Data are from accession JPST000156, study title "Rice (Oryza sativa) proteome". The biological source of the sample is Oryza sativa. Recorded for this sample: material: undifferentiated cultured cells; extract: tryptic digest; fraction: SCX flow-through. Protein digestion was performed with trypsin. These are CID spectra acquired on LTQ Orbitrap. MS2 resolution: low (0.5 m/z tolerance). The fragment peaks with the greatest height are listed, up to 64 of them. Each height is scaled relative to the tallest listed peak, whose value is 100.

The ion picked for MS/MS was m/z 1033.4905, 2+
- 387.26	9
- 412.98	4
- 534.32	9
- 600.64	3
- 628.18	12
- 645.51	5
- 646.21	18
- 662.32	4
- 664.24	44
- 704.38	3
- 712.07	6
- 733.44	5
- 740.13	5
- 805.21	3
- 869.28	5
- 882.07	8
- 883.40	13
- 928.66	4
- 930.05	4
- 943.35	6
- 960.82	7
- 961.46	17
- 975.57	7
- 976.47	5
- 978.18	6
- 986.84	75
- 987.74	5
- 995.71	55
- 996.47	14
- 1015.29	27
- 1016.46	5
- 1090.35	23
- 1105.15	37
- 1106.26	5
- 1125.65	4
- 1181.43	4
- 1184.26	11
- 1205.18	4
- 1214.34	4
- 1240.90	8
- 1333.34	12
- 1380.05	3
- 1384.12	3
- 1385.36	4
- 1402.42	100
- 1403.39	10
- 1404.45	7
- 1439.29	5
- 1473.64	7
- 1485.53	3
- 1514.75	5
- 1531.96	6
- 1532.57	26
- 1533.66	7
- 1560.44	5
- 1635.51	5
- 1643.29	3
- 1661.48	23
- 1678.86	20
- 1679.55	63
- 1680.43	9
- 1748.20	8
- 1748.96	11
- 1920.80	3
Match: GPYSTSAPSIEDQAQFPTLG
Probability correct: 99%
Modified residues: none | Monoisotopic mass: 2064.9640 Da | Explained intensity: 53% | Cleavage: one end was not made by the enzyme | Residues the ladder does not order: G1-Y3, S4-T5, P8-I10, D12-Q13, P17-G20
Peak labels: y4 = 387.26; y5 = 534.32; b7-H2O = 646.21; y6 = 662.32; b7 = 664.24; b10-H2O = 943.35; b10 = 961.46; b11 = 1090.35; y10 = 1105.15; y10 isotope = 1106.26; b13 = 1333.34; y13 = 1402.42; y13 isotope = 1403.39; y14 = 1473.64; b15-H2O = 1514.75; b15 = 1532.57; b15 isotope = 1533.66; y15 = 1560.44; y16 or b16-H2O = 1661.48; b16 = 1679.55; b16 isotope = 1680.43; y17 = 1748.96